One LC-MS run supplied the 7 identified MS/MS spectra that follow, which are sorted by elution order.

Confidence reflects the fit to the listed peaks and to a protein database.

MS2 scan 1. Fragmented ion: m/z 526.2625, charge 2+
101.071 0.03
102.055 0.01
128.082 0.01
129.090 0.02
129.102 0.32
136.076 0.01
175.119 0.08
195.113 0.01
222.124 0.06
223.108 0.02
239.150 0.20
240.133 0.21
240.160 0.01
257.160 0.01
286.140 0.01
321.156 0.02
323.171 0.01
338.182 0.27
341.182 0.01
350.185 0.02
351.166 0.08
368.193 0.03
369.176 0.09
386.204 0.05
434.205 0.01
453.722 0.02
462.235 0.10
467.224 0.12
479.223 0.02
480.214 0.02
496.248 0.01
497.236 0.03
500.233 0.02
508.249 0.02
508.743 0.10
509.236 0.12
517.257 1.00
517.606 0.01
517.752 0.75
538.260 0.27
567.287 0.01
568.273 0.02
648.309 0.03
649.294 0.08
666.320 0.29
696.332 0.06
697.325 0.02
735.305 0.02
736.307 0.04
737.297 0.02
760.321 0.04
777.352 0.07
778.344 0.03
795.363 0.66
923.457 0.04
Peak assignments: {"a_1": 101.071, "Imm-E": 102.055, "Imm-Y": 136.076, "y_1": 175.119, "b_2-H2O": 239.150, "b_2-NH3": 240.133, "b_2": 257.160, "y_2-NH3": 321.156, "y_2": 338.182, "b_3-H2O": 368.193, "b_3-NH3": 369.176, "b_3": 386.204, "y_7-NH3²⁺": 453.722, "y_7²⁺": 462.235, "y_3": 467.224, "b_4-H2O": 496.248, "b_4-NH3": 497.236, "precursor-H2O²⁺": 517.257, "precursor-NH3²⁺": 517.752, "y_4": 538.260, "b_5-H2O": 567.287, "b_5-NH3": 568.273, "y_5-H2O": 648.309, "y_5-NH3": 649.294, "y_5": 666.320, "b_6-H2O": 696.332, "y_6-H2O": 777.352, "y_6-NH3": 778.344, "y_6": 795.363, "y_7": 923.457}
Shortlist:
#1 QKEQAEYR (0.99)
Theoretical neutral mass: 1050.5094 Da; Bonds covered: 7 of 7; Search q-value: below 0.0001; Protein's organism: Akkermansia muciniphila; Observed mass: 1050.510 Da

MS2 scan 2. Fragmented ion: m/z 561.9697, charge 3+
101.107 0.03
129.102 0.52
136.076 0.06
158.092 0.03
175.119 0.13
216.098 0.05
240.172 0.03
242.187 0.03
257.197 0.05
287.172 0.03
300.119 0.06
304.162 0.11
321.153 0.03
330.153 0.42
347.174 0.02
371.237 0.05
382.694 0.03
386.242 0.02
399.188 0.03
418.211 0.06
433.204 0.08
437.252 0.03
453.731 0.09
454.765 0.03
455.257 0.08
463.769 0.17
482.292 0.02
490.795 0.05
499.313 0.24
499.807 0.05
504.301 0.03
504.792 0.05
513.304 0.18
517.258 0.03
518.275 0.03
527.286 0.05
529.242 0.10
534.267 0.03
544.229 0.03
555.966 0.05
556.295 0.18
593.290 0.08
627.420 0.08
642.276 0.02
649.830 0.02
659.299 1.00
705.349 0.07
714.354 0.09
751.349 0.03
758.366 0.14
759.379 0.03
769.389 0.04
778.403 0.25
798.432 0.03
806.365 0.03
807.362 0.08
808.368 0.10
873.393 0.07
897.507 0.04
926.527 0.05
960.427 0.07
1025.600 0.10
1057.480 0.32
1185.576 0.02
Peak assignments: {"a_1": 101.107, "b_2²⁺": 129.102, "y_1-NH3": 158.092, "y_1": 175.119, "b_2-NH3": 240.172, "IK internal": 242.187, "b_2": 257.197, "PSD internal": 300.119, "y_2": 304.162, "y_5²⁺": 330.153, "b_3": 386.242, "PSDV internal": 399.188, "y_3": 433.204, "b_8-H2O²⁺": 454.765, "b_8-NH3²⁺": 455.257, "b_8²⁺": 463.769, "b_4-NH3": 482.292, "b_9-H2O²⁺": 504.301, "b_9-NH3²⁺": 504.792, "b_9²⁺": 513.304, "y_9²⁺": 529.242, "precursor-H2O³⁺": 555.966, "precursor-NH3³⁺": 556.295, "y_10²⁺": 593.290, "b_5": 627.420, "y_5-NH3": 642.276, "y_11²⁺": 649.830, "y_5": 659.299, "y_12-H2O²⁺": 705.349, "y_12²⁺": 714.354, "y_6": 758.366, "y_13-H2O²⁺": 769.389, "y_13²⁺": 778.403, "y_7": 873.393, "b_8": 926.527, "y_8": 960.427, "b_9": 1025.600, "y_9": 1057.480, "y_10": 1185.576}
Shortlist:
#1 KKEIKPSDVPEEER (0.99)
Theoretical neutral mass: 1682.8839 Da; Bonds covered: 12 of 13; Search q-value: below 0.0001; Protein's organism: Akkermansia muciniphila; Observed mass: 1682.887 Da

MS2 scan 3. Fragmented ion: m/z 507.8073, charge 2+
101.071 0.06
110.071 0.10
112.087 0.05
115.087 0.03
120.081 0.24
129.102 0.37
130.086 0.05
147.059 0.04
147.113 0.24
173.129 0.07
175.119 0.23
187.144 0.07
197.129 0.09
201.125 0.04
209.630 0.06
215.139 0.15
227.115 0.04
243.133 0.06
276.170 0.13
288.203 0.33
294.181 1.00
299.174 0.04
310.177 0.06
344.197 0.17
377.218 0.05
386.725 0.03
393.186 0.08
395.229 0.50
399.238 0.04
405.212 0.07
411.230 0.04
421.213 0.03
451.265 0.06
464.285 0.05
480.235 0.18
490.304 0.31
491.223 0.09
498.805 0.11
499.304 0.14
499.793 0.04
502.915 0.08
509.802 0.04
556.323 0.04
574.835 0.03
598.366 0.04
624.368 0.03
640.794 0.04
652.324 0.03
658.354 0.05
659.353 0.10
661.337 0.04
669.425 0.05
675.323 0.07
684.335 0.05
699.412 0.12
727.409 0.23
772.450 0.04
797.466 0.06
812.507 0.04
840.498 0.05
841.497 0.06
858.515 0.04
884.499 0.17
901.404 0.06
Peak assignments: {"Imm-Q": 101.071, "Imm-R-NH3": 112.087, "a_2": 173.129, "y_1": 175.119, "b_2": 201.125, "y_2": 288.203, "y_3-H2O": 399.238, "y_7²⁺": 451.265, "precursor-H2O²⁺": 498.805, "y_4-NH3": 556.323, "b_5": 598.366, "a_6": 699.412, "b_6": 727.409, "y_6-NH3": 797.466, "b_7": 840.498, "y_7-NH3": 884.499}
Shortlist:
#1 ISQLREIR (0.95)
Theoretical neutral mass: 1013.5982 Da; Bonds covered: 5 of 7; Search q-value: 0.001; Protein's organism: Akkermansia muciniphila; Observed mass: 1013.600 Da

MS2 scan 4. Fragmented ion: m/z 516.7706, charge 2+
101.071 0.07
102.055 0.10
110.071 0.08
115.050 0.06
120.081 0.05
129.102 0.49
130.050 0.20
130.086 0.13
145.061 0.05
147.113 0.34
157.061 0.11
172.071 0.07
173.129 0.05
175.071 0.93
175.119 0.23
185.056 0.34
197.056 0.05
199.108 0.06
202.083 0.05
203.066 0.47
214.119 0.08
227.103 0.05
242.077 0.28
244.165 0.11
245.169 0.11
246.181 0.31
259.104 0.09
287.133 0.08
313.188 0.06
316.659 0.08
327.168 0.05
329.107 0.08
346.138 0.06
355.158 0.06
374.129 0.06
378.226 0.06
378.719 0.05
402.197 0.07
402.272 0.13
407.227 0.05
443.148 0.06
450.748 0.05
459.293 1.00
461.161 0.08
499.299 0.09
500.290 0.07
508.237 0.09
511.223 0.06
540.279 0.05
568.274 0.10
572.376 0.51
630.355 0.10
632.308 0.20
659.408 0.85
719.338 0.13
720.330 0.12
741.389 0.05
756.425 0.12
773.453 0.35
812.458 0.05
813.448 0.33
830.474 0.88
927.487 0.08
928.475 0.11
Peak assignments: {"GG internal": 115.050, "y_1-H2O": 129.102, "y_1-NH3": 130.086, "SG internal": 145.061, "y_1": 147.113, "GN internal": 172.071, "a_2": 175.071, "b_2-H2O": 185.056, "NS internal": 202.083, "b_2": 203.066, "GGV internal": 214.119, "b_3-H2O": 242.077, "y_2": 246.181, "SGN internal": 259.104, "GGVV internal": 313.188, "a_4": 346.138, "b_4": 374.129, "y_8-H2O²⁺": 378.226, "y_8-NH3²⁺": 378.719, "y_4": 402.272, "y_9-NH3²⁺": 407.227, "b_5-H2O": 443.148, "y_5": 459.293, "b_5": 461.161, "y_6": 572.376, "y_7": 659.408, "y_8-NH3": 756.425, "y_8": 773.453, "y_9-H2O": 812.458, "y_9-NH3": 813.448, "y_9": 830.474}
Shortlist:
#1 DSGNSLGGVVK (0.99)
Theoretical neutral mass: 1031.5247 Da; Bonds covered: 8 of 10; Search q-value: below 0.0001; Protein's organism: Akkermansia muciniphila; Observed mass: 1031.527 Da

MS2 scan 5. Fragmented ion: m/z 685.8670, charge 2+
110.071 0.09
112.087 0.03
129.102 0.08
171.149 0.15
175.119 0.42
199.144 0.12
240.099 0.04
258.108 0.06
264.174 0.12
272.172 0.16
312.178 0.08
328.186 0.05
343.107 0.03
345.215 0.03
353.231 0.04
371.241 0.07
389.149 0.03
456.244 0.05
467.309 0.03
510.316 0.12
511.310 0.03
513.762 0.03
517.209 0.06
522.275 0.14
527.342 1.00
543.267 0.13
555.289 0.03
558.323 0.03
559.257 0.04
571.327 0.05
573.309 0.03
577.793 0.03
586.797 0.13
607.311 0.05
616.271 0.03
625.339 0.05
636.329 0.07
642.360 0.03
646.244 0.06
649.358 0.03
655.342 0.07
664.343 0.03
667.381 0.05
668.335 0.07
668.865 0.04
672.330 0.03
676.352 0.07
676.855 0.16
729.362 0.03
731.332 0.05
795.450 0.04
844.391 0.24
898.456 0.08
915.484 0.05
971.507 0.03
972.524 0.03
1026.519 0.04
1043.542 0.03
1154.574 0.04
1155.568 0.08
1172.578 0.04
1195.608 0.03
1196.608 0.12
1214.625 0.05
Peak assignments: {"Imm-R-NH3": 112.087, "a_2": 171.149, "y_1": 175.119, "b_2": 199.144, "EQ-H2O internal": 240.099, "EQ internal": 258.108, "b_3": 328.186, "PVR internal": 353.231, "CGLD internal": 389.149, "b_4": 456.244, "y_4-NH3": 510.316, "y_9-NH3²⁺": 513.762, "y_9²⁺": 522.275, "y_4": 527.342, "b_5": 559.257, "y_10-H2O²⁺": 577.793, "y_10²⁺": 586.797, "b_6": 616.271, "y_5-NH3": 625.339, "y_11²⁺": 636.329, "y_5": 642.360, "precursor-H2O²⁺": 676.855, "b_7": 729.362, "y_7-NH3": 795.450, "b_8": 844.391, "y_8-NH3": 898.456, "y_8": 915.484, "y_9-NH3": 1026.519, "y_9": 1043.542, "y_10-H2O": 1154.574, "y_10-NH3": 1155.568, "y_10": 1172.578, "b_11": 1196.608}
Shortlist:
#1 VVEQCGLDPVRR (0.99)
Theoretical neutral mass: 1369.7136 Da; Bonds covered: 9 of 11; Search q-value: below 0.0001; Protein's organism: Akkermansia muciniphila; Observed mass: 1369.719 Da

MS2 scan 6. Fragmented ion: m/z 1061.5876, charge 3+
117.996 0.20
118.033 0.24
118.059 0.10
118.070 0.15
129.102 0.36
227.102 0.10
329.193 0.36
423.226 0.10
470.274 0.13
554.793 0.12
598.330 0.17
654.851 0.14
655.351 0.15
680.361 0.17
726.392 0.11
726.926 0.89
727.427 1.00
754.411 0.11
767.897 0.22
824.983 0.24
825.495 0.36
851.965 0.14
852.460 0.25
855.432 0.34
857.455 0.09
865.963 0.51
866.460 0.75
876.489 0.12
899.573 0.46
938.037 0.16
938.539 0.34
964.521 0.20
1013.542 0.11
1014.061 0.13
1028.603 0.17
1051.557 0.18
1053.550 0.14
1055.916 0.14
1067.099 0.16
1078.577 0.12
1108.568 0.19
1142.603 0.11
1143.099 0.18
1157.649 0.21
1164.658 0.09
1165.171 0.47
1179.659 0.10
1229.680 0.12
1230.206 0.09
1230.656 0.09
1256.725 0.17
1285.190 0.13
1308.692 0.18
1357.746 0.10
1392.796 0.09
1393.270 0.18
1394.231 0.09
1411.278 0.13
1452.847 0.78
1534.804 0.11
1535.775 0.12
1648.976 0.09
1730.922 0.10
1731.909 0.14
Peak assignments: {"EP internal": 227.102, "PEPV internal": 423.226, "b_6": 470.274, "b_7": 598.330, "b_13²⁺": 654.851, "b_13²⁺ M+1": 655.351, "PVKEPE internal": 680.361, "b_8": 726.392, "y_13²⁺": 726.926, "y_13²⁺ M+1": 727.427, "b_15²⁺": 767.897, "y_15²⁺": 824.983, "b_9": 855.432, "b_17-NH3²⁺": 857.455, "b_17²⁺": 865.963, "b_17²⁺ M+1": 866.460, "y_8": 899.573, "y_17²⁺": 938.037, "y_17²⁺ M+1": 938.539, "b_20²⁺": 1013.542, "y_9": 1028.603, "b_11": 1051.557, "precursor-NH3³⁺": 1055.916, "b_22²⁺": 1142.603, "b_22²⁺ M+1": 1143.099, "y_10": 1157.649, "y_21²⁺": 1164.658, "b_12": 1179.659, "y_11": 1256.725, "b_13": 1308.692, "y_13": 1452.847, "b_15": 1534.804, "y_15": 1648.976, "b_17": 1730.922}
Shortlist:
#1 GGGVKAQQEPVKEPEPVPVVEEPKATLITR (0.90)
Theoretical neutral mass: 3181.7347 Da; Bonds covered: 13 of 29; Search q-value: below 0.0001; Protein's organism: Akkermansia muciniphila; Observed mass: 3181.741 Da

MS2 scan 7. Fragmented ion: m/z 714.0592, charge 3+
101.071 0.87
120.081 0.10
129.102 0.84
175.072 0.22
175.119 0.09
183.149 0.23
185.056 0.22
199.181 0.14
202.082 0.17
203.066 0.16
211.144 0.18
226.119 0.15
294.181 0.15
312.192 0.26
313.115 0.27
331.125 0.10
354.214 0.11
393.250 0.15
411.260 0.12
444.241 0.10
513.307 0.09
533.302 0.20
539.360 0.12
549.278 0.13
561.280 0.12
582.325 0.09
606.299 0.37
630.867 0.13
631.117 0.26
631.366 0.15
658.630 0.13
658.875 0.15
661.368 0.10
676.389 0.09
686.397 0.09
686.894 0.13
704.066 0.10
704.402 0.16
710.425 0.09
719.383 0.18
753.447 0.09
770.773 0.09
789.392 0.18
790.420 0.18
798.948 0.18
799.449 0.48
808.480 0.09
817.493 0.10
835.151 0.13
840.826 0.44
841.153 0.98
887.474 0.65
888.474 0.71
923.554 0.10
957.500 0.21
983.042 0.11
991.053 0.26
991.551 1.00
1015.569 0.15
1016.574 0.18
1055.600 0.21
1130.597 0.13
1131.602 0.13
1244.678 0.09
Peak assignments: {"y_1": 175.119, "a_2": 199.181, "b_7-H2O²⁺": 354.214, "y_5": 561.280, "b_13²⁺": 676.389, "y_7": 789.392, "y_8": 888.474, "y_18²⁺": 957.500}
Shortlist:
#1 LIGEGRVEVNGKVIDTPGMR (0.90)
Theoretical neutral mass: 2139.1470 Da; Bonds covered: 5 of 19; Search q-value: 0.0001; Protein's organism: Akkermansia muciniphila; Observed mass: 2139.156 Da
Probably mixed in: DSQPLTVKPSSLPQKLDKPALGPNYR (4+), giving b_2 203.066, b_3 331.125, y_4 549.278, y_5 606.299, y_6 719.383, y_7 790.420, y_8 887.474, y_9 1015.569, y_10 1130.597

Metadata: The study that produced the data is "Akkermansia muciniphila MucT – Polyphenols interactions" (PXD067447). The sample is from Akkermansia muciniphila ATCC BAA-835. The study examines how the gut bacterium Akkermansia muciniphila MucT adapts at the proteome level to dietary proanthocyanidins, with attention to iron acquisition and xenosiderophore uptake. Cultures were grown in basal medium with cranberry PACs, grape skin PACs, urolithin A or a vehicle control, in triplicate, and harvested after 12 and 21 hours. Conditions of this sample: strain: MucT (ATCC BAA-835); material: cells; medium: basal medium; treatment: vehicle control; time: 21 h. Digest: trypsin. Tandem mass spectra were obtained on Orbitrap Exploris 480 by means of HCD fragmentation.